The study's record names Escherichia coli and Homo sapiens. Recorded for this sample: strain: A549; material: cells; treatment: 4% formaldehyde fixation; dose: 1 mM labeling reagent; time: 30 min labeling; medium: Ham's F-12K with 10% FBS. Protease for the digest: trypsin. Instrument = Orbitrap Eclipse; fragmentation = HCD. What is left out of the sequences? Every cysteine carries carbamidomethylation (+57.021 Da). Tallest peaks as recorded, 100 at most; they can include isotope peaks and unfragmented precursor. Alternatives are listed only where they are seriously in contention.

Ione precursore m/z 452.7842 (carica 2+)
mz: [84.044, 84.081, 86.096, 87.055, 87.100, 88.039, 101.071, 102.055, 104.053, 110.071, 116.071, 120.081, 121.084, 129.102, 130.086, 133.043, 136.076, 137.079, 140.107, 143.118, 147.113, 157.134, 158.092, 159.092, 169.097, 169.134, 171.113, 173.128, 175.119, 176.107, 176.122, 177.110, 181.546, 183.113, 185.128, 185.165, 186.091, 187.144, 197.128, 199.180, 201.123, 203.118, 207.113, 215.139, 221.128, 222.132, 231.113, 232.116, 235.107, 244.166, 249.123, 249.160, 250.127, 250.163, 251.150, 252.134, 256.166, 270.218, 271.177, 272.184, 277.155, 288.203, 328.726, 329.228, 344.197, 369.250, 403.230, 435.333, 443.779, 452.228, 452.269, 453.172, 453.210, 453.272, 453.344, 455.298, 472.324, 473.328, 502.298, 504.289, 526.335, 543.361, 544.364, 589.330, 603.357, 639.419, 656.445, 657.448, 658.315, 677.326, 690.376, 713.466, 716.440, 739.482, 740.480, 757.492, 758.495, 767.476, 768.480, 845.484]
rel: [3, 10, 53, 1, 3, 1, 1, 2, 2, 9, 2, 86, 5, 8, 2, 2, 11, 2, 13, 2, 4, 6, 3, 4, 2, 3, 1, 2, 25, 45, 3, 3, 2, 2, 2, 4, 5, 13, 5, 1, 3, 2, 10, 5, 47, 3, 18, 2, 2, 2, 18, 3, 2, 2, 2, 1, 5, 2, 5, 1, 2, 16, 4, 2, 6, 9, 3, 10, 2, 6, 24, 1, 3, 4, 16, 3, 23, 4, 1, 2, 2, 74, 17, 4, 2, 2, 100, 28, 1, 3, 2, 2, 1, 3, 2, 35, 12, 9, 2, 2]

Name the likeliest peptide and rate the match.
FTLAK(+56.03)IR
Match probability: 0.90

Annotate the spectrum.
175.119 y1; 288.203 y2; 472.324 y3; 543.361 y4; 272.184 y4 2+; 656.445 y5; 328.726 y5 2+; 757.492 y6; 249.123 b2; 158.092 y1-NH3; 271.177 y2-NH3; 455.298 y3-NH3; 526.335 y4-NH3; 639.419 y5-NH3; 739.482 y6-H2O; 231.113 b2-H2O; 344.197 b3-H2O; 221.128 a2; 443.779 precursor-H2O 2+; 157.134 internal-LA-CO; 185.128 internal-LA; 187.144 internal-TL-CO; 197.128 internal-TL-H2O; 215.139 internal-TL; 256.166 internal-AK(+56.03); 369.250 internal-LAK(+56.03); 86.096 imm(L/I); 120.081 imm(F); 87.100 imm(L/I) isotope; 121.084 imm(F) isotope; 176.122 y1 isotope; 222.132 a2 isotope; 232.116 b2-H2O isotope; 250.127 b2 isotope; 329.228 y5 2+ isotope; 473.328 y3 isotope; 544.364 y4 isotope; 657.448 y5 isotope; 740.480 y6-H2O isotope; 758.495 y6 isotope